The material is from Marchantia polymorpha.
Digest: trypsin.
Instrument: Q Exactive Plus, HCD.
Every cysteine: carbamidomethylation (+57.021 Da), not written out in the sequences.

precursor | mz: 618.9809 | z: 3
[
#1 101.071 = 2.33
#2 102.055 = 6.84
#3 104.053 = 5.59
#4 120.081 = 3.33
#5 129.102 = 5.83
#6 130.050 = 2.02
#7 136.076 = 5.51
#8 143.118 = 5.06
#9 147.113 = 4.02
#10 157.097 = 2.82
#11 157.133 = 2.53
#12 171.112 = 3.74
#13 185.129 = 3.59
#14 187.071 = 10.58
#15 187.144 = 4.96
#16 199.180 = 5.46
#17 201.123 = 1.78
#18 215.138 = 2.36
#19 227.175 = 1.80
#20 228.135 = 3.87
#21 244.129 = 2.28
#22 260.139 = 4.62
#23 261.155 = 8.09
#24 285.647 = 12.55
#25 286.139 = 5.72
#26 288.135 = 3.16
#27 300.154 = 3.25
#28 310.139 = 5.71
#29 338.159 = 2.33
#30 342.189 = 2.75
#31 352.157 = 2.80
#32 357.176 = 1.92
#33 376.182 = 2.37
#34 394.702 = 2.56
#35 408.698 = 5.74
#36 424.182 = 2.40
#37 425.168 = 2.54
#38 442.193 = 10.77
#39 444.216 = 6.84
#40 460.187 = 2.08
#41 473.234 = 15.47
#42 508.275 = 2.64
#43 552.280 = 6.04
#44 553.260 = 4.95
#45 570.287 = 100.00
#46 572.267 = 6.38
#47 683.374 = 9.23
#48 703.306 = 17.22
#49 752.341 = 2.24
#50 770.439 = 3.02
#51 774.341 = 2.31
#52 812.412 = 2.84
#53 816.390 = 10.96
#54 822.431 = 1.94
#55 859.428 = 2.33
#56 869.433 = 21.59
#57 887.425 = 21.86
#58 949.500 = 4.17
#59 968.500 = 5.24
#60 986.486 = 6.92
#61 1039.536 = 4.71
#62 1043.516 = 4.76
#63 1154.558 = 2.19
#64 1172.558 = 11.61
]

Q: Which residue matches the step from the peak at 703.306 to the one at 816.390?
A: The observed gap, 113.084, agrees with the residue mass of leucine or isoleucine (L/I), 113.084.

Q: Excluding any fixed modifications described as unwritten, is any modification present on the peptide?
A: No.

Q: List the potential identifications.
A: DKAEQMIAVGELPPDNK
Est. probability: 0.99

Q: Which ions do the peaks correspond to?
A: 101.071 immonium Q, 102.055 immonium E, 104.053 immonium M, 129.102 y1-H2O+, 143.118 AV-CO internal, 147.113 y1+, 157.097 VG internal, 157.133 IA-CO internal, 171.112 AV internal, 185.129 IA internal, 187.071 GE internal, 228.135 AVG internal, 244.129 b2+, 261.155 y2+, 285.647 y5++, 286.139 VGE internal, 300.154 GEL internal, 310.139 PPD internal, 342.189 y6++, 352.157 b6++, 357.176 AVGE internal, 376.182 y3+, 408.698 b7++, 424.182 PPDN internal, 460.187 AEQM internal, 473.234 y4+, 552.280 y5-H2O+, 553.260 y5-NH3+, 570.287 y5+, 572.267 b5+, 683.374 y6+, 703.306 b6+, 812.412 y7+, 816.390 b7+, 859.428 a8+, 869.433 y8+, 887.425 b8+, 968.500 y9+, 986.486 b9+, 1039.536 y10+, 1043.516 b10+, 1154.558 b11-H2O+, 1172.558 b11+

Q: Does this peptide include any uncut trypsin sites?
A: The missed-cleavage count is 1, with no cut after K2.